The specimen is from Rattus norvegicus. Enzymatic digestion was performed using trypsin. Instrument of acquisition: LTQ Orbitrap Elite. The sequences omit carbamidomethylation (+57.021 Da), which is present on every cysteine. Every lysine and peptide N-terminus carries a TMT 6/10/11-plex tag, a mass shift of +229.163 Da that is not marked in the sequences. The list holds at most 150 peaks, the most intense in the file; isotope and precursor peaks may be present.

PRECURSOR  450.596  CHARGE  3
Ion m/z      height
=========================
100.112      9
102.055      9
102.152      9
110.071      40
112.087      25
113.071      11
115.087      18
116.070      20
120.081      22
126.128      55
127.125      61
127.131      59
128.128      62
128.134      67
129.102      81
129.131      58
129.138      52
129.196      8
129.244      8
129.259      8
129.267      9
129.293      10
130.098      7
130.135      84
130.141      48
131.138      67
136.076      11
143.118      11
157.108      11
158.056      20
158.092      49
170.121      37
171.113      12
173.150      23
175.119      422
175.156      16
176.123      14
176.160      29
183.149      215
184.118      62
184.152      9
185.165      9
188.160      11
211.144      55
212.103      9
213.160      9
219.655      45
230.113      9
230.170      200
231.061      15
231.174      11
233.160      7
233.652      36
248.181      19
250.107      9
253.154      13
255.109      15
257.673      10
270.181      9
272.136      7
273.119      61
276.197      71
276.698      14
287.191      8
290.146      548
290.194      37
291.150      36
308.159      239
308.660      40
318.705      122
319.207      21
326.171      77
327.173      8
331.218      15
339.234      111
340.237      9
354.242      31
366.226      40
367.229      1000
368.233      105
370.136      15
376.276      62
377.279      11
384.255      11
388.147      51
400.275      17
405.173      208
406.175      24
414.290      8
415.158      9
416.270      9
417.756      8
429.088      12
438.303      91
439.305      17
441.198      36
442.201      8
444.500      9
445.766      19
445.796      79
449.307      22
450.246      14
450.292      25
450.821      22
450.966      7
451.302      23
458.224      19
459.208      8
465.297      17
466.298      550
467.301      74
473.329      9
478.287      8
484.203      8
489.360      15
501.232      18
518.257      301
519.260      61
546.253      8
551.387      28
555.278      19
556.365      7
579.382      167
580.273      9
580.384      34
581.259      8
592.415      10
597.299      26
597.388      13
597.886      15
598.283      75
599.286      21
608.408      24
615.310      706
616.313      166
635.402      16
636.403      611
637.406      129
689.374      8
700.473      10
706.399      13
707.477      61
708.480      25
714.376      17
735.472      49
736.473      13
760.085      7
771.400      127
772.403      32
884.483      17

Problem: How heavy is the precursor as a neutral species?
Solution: Evaluating 3 × (m/z − 1.00728) gives 1348.766 Da.

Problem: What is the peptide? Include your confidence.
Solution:
* HVLGVPLDDR - 99%

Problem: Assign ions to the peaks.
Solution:
110.071: imm H
112.087: imm R-NH3
126.128: reporter ion
127.125: reporter ion
127.131: reporter ion
128.128: reporter ion
128.134: reporter ion
129.131: reporter ion
129.138: reporter ion
130.135: reporter ion
130.141: reporter ion
131.138: reporter ion
143.118: internal-LG-CO
157.108: y1-H2O
158.092: y1-NH3
171.113: internal-LG
175.119: y1
176.123: y1 isotope
183.149: internal-PL-CO
184.118: b1++
184.152: internal-PL-CO isotope
185.165: internal-VL-CO
211.144: internal-PL
213.160: internal-VL
230.170: intact tag
231.061: internal-DD
231.174: intact tag isotope
233.652: b2++
270.181: internal-VLG
272.136: y2-H2O
273.119: y2-NH3
290.146: y2
290.194: b3++
291.150: y2 isotope
308.159: y5++
308.660: y5++ isotope
318.705: b4++
319.207: b4++ isotope
326.171: internal-PLD
327.173: internal-PLD isotope
339.234: a1
340.237: a1 isotope
367.229: b1
368.233: b1 isotope
388.147: y3-NH3
405.173: y3
406.175: y3 isotope
438.303: a2
439.305: a2 isotope
441.198: internal-PLDD
442.201: internal-PLDD isotope
466.298: b2
467.301: b2 isotope
501.232: y4-NH3
518.257: y4
519.260: y4 isotope
551.387: a3
579.382: b3
580.384: b3 isotope
597.299: y5-H2O
598.283: y5-NH3
599.286: y5-NH3 isotope
608.408: a4
615.310: y5
616.313: y5 isotope
636.403: b4
637.406: b4 isotope
707.477: a5
708.480: a5 isotope
714.376: y6
735.472: b5
736.473: b5 isotope
771.400: y7
772.403: y7 isotope
884.483: y8

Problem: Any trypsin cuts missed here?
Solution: No missed sites.